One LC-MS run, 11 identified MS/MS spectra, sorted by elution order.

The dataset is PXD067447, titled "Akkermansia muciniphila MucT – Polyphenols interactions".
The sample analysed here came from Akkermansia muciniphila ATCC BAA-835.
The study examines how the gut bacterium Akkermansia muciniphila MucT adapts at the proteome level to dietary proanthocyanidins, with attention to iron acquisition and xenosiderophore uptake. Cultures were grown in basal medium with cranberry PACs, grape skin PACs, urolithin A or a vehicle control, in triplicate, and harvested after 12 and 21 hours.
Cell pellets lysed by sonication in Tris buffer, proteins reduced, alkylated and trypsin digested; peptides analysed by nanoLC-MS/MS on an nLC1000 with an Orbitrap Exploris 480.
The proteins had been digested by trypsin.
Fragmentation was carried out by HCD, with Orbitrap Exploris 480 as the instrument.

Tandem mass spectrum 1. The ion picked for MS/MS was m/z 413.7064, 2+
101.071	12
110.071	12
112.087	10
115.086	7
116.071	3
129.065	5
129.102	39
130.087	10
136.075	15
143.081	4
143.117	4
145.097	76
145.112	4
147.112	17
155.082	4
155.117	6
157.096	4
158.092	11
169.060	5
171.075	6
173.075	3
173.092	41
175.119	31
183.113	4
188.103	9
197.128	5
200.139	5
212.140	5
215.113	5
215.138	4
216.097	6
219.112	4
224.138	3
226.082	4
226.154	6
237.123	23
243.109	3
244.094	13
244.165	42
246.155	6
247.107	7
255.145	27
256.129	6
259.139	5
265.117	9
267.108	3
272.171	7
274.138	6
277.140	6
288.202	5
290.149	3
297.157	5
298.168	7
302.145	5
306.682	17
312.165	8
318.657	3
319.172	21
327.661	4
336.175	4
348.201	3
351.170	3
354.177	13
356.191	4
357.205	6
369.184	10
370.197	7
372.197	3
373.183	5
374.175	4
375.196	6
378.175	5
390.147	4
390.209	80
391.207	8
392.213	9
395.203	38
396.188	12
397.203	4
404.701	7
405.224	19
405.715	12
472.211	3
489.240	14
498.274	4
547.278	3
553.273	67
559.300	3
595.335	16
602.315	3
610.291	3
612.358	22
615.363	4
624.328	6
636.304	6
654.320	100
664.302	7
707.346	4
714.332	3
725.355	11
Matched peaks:
mz,ion
175.12,y1 +R
319.17,y3 +SG
390.21,y4 +A
553.27,y5 +Y
277.14,y5 2+
654.32,y6 +T
327.66,y6 2+
725.36,y7 +A
173.09,b2 +TA
274.14,b3 +T
158.09,y1-NH3
215.11,y2-NH3
302.15,y3-NH3
372.20,y4-H2O
373.18,y4-NH3
636.30,y6-H2O
318.66,y6-H2O 2+
707.35,y7-H2O
354.18,y7-H2O 2+
155.08,b2-H2O
256.13,b3-H2O
145.10,a2
404.70,precursor-H2O 2+
216.10,internal-ASG
237.12,internal-TY-CO
247.11,internal-TY-H2O
265.12,internal-TY
112.09,imm R-NH3
136.08,imm Y
Putative IDs:
#1 TATYASGR: 99%
Bonds covered: 6 of 7; Observed mass: 825.398 Da

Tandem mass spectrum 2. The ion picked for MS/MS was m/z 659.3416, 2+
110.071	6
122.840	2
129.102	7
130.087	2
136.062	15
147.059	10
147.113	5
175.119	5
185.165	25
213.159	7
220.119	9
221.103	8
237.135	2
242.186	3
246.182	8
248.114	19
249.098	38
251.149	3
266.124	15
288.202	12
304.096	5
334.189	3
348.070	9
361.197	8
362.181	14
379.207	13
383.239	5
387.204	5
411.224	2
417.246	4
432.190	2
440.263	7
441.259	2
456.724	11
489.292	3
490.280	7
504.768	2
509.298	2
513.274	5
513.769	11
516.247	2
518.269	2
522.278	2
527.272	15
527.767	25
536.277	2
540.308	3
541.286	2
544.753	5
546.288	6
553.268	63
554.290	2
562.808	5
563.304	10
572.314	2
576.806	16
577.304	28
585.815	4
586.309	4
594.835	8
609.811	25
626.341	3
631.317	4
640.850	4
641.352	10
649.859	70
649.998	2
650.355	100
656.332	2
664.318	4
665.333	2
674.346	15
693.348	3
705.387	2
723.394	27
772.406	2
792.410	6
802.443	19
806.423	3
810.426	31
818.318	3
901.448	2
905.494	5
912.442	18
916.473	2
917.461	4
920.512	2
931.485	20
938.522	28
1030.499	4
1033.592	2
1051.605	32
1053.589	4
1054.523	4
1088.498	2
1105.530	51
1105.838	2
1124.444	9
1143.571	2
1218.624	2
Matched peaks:
mz,ion
175.12,y1 +R
288.20,y2 +L
417.25,y3 +E
546.29,y4 +E
772.41,b7
901.45,b8 +E
1143.57,b10 +EL
Putative IDs:
#1 NLEGKVMEELR: 90%
Bonds covered: 4 of 10; Observed mass: 1316.669 Da
Likely also present: QHLKSPWGHVK/2 at m/z 658.87, with y1 147.11, y2 246.18, b2 266.12, b3 379.21, y3 383.24, y4 440.26, y5 626.34, y6 723.39, y7 810.43, y8 938.52, y9 1051.61

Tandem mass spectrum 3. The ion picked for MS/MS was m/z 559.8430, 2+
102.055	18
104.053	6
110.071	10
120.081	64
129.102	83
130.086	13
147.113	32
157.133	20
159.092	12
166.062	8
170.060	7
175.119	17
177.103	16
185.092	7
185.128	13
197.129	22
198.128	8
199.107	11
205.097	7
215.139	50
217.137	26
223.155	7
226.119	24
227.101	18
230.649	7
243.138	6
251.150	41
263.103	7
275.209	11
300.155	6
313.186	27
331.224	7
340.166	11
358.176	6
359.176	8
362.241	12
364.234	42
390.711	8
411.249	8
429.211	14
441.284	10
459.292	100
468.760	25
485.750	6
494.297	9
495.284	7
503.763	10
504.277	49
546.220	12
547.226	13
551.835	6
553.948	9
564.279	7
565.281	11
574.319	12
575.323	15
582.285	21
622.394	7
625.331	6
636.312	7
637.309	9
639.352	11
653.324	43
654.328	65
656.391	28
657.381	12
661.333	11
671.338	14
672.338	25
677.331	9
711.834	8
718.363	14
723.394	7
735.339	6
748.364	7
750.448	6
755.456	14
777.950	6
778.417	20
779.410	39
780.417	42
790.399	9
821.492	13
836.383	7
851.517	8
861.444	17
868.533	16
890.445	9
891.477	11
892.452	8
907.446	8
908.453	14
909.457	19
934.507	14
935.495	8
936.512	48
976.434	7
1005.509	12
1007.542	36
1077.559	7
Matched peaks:
mz,ion
175.12,y1 +R
331.22,y2 +R
656.39,y5 +PVE
755.46,y6 +V
868.53,y7 +L
251.15,b2 +LH
364.23,b3 +L
639.35,y5-NH3
851.52,y7-NH3
494.30,y8-H2O 2+
223.16,a2
102.06,imm E
110.07,imm H
Putative IDs:
#1 LHLVPVERR: 90%
Bonds covered: 5 of 8; Observed mass: 1117.671 Da
Likely also present: IADAQKYALK/2 at m/z 560.82, with y1 147.11, b2 185.13, b3 300.16, y5 622.39, y6 750.45, y7 821.49, b8 861.44, y8 936.51

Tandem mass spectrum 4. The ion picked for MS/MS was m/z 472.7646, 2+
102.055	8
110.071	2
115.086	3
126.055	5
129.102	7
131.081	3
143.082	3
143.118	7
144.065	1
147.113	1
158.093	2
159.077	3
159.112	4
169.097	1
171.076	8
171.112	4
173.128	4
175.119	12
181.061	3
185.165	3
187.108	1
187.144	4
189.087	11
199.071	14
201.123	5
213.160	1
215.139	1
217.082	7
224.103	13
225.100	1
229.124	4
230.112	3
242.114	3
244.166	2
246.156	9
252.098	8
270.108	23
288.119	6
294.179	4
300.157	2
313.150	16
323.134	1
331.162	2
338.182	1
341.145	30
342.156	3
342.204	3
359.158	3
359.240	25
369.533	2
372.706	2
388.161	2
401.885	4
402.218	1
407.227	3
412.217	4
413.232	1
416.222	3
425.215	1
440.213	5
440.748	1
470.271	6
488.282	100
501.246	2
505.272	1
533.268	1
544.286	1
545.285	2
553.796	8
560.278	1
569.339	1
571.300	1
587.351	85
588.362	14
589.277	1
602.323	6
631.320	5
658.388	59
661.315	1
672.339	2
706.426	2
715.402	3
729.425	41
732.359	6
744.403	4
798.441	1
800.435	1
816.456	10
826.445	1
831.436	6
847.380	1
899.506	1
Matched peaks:
mz,ion
147.11,y1 +K
244.17,y2 +P
407.23,y3 +Y
544.29,y4 +H
631.32,y5 +S
744.40,y6 +L
372.71,y6 2+
831.44,y7 +S
416.22,y7 2+
201.12,b2 +LS
129.10,y1-H2O
173.13,a2
110.07,imm H
Putative IDs:
#1 LSLSHYPK: 90%
Bonds covered: 7 of 7; Observed mass: 943.515 Da

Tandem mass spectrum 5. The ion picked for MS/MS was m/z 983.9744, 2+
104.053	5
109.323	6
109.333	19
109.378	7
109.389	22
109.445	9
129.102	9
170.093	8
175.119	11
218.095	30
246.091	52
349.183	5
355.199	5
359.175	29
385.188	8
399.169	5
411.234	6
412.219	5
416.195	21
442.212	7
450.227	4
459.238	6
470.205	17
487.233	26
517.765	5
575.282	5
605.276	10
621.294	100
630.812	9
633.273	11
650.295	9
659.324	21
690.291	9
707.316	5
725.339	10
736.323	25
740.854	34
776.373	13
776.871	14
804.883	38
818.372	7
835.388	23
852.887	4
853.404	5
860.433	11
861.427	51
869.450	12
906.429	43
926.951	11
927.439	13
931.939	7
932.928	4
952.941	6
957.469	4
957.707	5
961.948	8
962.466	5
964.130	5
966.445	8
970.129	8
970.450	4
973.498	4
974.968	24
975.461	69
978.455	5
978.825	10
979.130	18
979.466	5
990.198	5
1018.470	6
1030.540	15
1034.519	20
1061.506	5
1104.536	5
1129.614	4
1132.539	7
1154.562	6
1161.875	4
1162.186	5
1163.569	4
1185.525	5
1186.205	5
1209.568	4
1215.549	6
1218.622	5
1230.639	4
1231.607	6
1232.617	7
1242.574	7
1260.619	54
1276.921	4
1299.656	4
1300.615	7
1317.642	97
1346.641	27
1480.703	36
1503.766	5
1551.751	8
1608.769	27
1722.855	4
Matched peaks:
mz,ion
175.12,y1 +R
349.18,y3 +SS
450.23,y4 +T
621.29,y6 +GN
736.32,y7 +D
835.39,y8 +V
906.43,y9 +A
1034.52,y10 +K
517.77,y10 2+
1163.57,y11 +E
1260.62,y12 +P
630.81,y12 2+
1317.64,y13 +G
659.32,y13 2+
1480.70,y14 +Y
740.85,y14 2+
1551.75,y15 +A
776.37,y15 2+
1608.77,y16 +G
804.88,y16 2+
861.43,y17 2+ +L
926.95,y18 2+ +M
246.09,b2 +NM
359.18,b3 +L
416.20,b4 +G
487.23,b5 +A
650.30,b6 +Y
707.32,b7 +G
1061.51,b10 +PEK
1132.54,b11 +A
1231.61,b12 +V
1346.64,b13 +D
853.40,b17 2+
818.37,y8-NH3
1300.62,y13-NH3
399.17,b4-NH3
470.21,b5-NH3
633.27,b6-NH3
690.29,b7-NH3
218.10,a2
459.24,a5
974.97,precursor-H2O 2+
975.46,precursor-NH3 2+
355.20,internal-PEK
412.22,internal-GPEK
104.05,imm M
776.87,y15 2+ isotope
1232.62,b12 isotope
Putative IDs:
#1 NMLGAYGPEKAVDGNTSSR: 90%
Bonds covered: 17 of 18; Observed mass: 1965.934 Da

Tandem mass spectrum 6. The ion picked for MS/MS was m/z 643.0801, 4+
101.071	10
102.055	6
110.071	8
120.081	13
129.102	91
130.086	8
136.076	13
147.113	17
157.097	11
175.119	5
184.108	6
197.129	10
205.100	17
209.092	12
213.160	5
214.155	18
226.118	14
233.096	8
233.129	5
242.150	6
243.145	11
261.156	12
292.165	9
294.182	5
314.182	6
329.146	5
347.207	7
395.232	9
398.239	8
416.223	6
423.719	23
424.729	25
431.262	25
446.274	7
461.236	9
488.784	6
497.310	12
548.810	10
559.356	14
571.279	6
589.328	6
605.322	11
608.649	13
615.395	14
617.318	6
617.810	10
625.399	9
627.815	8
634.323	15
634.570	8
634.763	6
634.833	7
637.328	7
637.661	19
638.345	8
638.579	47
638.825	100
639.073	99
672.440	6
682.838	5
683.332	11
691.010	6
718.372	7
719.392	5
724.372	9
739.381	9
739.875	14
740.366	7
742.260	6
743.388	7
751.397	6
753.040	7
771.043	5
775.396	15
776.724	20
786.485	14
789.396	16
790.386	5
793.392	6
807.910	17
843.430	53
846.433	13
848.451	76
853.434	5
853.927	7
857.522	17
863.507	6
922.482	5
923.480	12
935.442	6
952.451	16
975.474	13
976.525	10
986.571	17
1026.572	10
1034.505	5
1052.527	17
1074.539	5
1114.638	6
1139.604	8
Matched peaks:
mz,ion
147.11,y1 +K
461.24,y4 +GQE
589.33,y5 +K
718.37,y6 +E
775.40,y7 +G
846.43,y8 +A
423.72,y8 2+
975.47,y9 +E
1074.54,y10 +V
691.01,y18 3+
753.04,y20 3+ +SV
776.72,y21 3+ +A
242.15,b2 +QL
129.10,y1-H2O
130.09,y1-NH3
617.32,b11-H2O 2+
617.81,b11-NH3 2+
682.84,b12-H2O 2+
683.33,b12-NH3 2+
739.38,b13-H2O 2+
739.88,b13-NH3 2+
789.40,b14-NH3 2+
853.43,b15-H2O 2+
853.93,b15-NH3 2+
101.07,a1
214.16,a2
638.58,precursor-H2O 4+
638.83,precursor-NH3 4+
314.18,internal-KGQ
102.06,imm E
110.07,imm H
639.07,precursor-NH3 4+ isotope
Putative IDs:
#1 QLASVKEQTHEMLVEAGEKGQEK: 99%
Bonds covered: 11 of 22; Observed mass: 2568.291 Da
Likely also present: ATQEANILVTAR/2 at m/z 643.86, with y1 175.12, y4 446.27, y5 559.36, y6 672.44, y7 786.49, y8 857.52

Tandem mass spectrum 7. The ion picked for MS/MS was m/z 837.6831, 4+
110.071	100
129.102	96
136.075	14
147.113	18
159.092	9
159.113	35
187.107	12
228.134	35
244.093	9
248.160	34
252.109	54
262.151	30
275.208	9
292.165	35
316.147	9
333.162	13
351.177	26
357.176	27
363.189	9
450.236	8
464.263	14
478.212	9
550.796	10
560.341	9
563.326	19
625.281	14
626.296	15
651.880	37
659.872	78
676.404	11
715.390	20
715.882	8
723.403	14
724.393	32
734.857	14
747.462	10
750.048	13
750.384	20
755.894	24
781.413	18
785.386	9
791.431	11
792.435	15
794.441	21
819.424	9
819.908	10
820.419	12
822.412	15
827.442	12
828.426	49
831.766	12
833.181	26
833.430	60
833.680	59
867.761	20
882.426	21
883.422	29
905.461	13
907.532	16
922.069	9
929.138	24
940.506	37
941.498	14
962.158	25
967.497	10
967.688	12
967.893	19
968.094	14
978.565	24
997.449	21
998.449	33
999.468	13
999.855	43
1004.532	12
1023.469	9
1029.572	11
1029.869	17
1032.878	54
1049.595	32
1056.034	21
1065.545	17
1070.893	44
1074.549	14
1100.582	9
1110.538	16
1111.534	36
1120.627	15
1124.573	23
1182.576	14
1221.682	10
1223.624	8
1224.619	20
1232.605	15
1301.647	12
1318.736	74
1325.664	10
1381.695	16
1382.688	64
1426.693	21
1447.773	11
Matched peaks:
mz,ion
262.15,y2 +SR
651.88,y11 2+
940.51,y16 2+
1004.53,y17 2+ +Q
1056.03,y18 2+ +C
1124.57,y19 2+ +H
750.05,y19 3+
1232.61,y21 2+ +TD
867.76,y22 3+ +H
905.46,y23 3+ +L
929.14,y24 3+ +A
962.16,y25 3+ +V
999.86,y26 3+ +L
1032.88,y27 3+ +V
1070.89,y28 3+ +N
252.11,b2 +HN
351.18,b3 +V
464.26,b4 +L
563.33,b5 +V
747.46,b7 +AL
1100.58,b10 +HTD
550.80,b10 2+
734.86,b13 2+ +HCQ
1023.47,b18 2+
333.16,b3-H2O
833.18,precursor-H2O 4+
833.43,precursor-NH3 4+
110.07,imm H
750.38,y19 3+ isotope
833.68,precursor-NH3 4+ isotope
Putative IDs:
#1 HNVLVALHTDHCQPEHVDTFLRPLIAESR: 99%
Bonds covered: 14 of 28; Observed mass: 3346.703 Da
Likely also present: YKGTLLDGTVFDDTK/2 at m/z 836.93, with y1 147.11, y2 248.16, b2 292.17, y3 363.19, b4 450.24, y4 478.21, y5 625.28, b6 676.40, b7 791.43, y8 882.43, y9 997.45, y10 1110.54

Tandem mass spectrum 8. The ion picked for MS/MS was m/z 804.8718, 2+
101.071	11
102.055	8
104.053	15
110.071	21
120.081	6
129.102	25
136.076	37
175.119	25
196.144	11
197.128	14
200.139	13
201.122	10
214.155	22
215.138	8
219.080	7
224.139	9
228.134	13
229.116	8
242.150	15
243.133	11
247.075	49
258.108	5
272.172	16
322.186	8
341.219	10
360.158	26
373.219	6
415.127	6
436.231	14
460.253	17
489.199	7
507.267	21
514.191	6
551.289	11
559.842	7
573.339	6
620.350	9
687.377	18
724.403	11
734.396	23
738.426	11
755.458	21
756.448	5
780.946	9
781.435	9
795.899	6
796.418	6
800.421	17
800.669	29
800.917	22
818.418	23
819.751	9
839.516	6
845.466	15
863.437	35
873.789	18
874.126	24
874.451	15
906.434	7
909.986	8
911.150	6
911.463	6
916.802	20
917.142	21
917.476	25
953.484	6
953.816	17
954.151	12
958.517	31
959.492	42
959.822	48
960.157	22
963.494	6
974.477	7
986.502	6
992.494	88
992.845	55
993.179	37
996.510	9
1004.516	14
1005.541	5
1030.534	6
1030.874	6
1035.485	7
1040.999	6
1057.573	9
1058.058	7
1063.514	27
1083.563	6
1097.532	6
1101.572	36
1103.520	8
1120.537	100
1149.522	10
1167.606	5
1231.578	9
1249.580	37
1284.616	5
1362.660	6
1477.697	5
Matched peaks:
mz,ion
175.12,y1 +R
322.19,y2 +F
436.23,y3 +N
507.27,y4 +A
620.35,y5 +L
734.40,y6 +N
863.44,y7 +E
1063.51,y9 +AE
1120.54,y10 +G
1249.58,y11 +E
1362.66,y12 +L
1477.70,y13 +D
247.08,b2 +MD
360.16,b3 +L
489.20,b4 +E
974.48,y8-H2O
1103.52,y10-NH3
1231.58,y11-H2O
219.08,a2
258.11,internal-EGA
102.06,imm E
104.05,imm M
120.08,imm F
Putative IDs:
#1 MDLEGAEENLANFR: 99%
Bonds covered: 12 of 13; Observed mass: 1607.729 Da

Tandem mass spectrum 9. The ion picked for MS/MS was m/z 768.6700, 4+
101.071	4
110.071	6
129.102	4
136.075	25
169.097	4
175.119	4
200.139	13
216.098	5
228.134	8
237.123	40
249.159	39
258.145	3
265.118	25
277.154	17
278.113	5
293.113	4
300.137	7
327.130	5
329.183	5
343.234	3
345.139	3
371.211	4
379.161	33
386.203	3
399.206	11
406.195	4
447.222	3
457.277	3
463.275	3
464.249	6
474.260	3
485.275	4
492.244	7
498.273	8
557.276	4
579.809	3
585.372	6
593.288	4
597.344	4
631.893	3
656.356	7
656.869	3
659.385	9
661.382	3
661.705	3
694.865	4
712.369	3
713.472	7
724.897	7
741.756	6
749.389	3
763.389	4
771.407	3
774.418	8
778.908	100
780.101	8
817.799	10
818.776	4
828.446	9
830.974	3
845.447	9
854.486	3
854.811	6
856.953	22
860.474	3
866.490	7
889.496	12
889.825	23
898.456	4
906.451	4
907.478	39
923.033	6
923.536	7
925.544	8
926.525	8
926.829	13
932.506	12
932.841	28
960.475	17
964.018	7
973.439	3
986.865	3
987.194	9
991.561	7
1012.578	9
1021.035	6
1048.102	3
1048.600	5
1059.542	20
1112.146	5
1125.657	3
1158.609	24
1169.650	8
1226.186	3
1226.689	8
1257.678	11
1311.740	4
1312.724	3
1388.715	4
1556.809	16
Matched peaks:
mz,ion
175.12,y1 +R
585.37,y5
713.47,y6 +K
925.54,y8 +PD
463.28,y8 2+
1012.58,y9 +S
1125.66,y10 +I
1311.74,y12 +GE
656.36,y12 2+
724.90,y13 2+ +H
774.42,y14 2+ +V
830.97,y15 2+ +L
866.49,y16 2+ +A
923.03,y17 2+ +L
991.56,y18 2+ +H
661.38,y18 3+
1048.10,y19 2+ +L
1112.15,y21 2+ +GA
741.76,y21 3+
1169.65,y22 2+ +D
780.10,y22 3+
1226.19,y23 2+ +L
817.80,y23 3+
860.47,y24 3+ +Q
889.50,y25 3+ +S
932.51,y26 3+ +E
986.87,y27 3+ +Y
277.15,b2 +LY
406.20,b3 +E
498.27,y9-NH3 2+
249.16,a2
327.13,internal-ESQ-H2O
329.18,internal-SQL
345.14,internal-ESQ
101.07,imm Q
110.07,imm H
136.08,imm Y
889.83,y25 3+ isotope
923.54,y17 2+ isotope
932.84,y26 3+ isotope
987.19,y27 3+ isotope
1048.60,y19 2+ isotope
Putative IDs:
#1 LYESQLDGALHLALVHGEISPDKPTLVR: 99%
Bonds covered: 21 of 27; Observed mass: 3070.651 Da
Likely also present: TYNITGVPAMVVVDADGKELGR/3 at m/z 769.07, with b2 265.12, b3 379.16, b4 492.24, y6 659.39, y8 845.45, y9 960.48, y10 1059.54, y11 1158.61, y12 1257.68, y13 1388.72, y15 1556.81

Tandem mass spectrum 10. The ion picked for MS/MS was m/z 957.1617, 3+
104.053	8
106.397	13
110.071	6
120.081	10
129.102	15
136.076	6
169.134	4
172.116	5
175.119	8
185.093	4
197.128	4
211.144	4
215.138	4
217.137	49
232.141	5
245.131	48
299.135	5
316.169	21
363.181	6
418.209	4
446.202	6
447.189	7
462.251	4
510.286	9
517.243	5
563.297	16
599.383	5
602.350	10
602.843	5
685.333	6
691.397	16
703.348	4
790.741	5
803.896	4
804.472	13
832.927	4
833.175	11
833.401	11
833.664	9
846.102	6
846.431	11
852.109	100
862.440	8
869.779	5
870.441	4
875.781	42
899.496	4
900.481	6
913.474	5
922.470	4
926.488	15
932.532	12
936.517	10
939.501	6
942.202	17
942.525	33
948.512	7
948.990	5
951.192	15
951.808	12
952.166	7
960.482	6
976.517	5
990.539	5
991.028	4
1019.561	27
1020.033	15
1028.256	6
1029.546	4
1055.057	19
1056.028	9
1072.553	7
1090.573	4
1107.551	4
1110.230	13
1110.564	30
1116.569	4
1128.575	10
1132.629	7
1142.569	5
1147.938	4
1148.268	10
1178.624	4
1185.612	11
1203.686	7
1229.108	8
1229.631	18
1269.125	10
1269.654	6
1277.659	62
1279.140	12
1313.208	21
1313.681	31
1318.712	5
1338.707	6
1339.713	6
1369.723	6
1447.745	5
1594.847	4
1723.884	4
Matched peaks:
mz,ion
175.12,y1 +R
232.14,y2 +G
363.18,y3 +M
462.25,y4 +V
563.30,y5 +T
691.40,y6 +K
804.47,y7 +L
932.53,y8 +Q
1019.56,y9 +S
510.29,y9 2+
1132.63,y10 +L
1203.69,y11 +A
602.35,y11 2+
1318.71,y12 +D
1447.75,y13 +E
1594.85,y14 +F
1723.88,y15 +E
862.44,y15 2+
926.49,y16 2+ +K
1055.06,y19 2+ +ASV
1128.58,y20 2+ +F
1185.61,y21 2+ +N
1229.11,y22 2+ +S
1277.66,y23 2+ +P
852.11,y23 3+
875.78,y24 3+ +A
1369.72,y25 2+ +L
913.47,y25 3+
245.13,b2 +ML
316.17,b3 +A
1269.13,y23-NH3 2+
703.35,b13-NH3 2+
960.48,b18-H2O 2+
217.14,a2
299.14,internal-PSN
446.20,internal-PSNF
517.24,internal-PSNFA
104.05,imm M
120.08,imm F
Putative IDs:
#1 MLAPSNFASVKEFEDALSQLKTVMGR: 99%
Bonds covered: 23 of 25; Observed mass: 2868.463 Da

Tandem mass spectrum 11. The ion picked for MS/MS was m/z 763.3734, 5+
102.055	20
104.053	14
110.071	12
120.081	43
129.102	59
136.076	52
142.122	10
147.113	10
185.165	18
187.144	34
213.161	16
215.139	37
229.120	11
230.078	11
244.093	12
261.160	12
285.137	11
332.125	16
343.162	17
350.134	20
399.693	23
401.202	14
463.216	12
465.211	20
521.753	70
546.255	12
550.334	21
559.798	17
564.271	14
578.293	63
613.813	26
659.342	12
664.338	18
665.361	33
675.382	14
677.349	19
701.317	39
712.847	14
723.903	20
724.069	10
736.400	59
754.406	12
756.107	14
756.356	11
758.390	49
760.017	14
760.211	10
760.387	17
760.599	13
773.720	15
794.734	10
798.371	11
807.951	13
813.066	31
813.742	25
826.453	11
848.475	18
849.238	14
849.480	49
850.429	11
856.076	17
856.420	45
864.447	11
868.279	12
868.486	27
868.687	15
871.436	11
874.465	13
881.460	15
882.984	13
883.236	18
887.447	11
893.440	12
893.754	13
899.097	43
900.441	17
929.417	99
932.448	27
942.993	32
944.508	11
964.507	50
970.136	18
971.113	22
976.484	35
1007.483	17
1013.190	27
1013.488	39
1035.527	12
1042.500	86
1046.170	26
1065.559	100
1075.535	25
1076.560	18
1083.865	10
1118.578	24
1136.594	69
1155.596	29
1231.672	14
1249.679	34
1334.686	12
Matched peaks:
mz,ion
147.11,y1 +K
675.38,y6
976.48,y9 +GED
1075.54,y10 +V
1334.69,y12 +MK
813.07,y23 3+
856.08,y24 3+ +E
899.10,y25 3+ +E
970.14,y27 3+ +NV
1046.17,y29 3+ +VE
1083.87,y30 3+ +L
215.14,b2 +LT
564.27,b5 +DSF
677.35,b6 +L
1118.58,b10
129.10,y1-H2O
546.26,b5-H2O
659.34,b6-H2O
887.45,b8-H2O
187.14,a2
102.06,imm E
104.05,imm M
110.07,imm H
120.08,imm F
Putative IDs:
#1 LTDSFLVENVEEGCAHAIHNAEVMKVGEDVMANLK: 90%
Bonds covered: 12 of 34; Observed mass: 3811.831 Da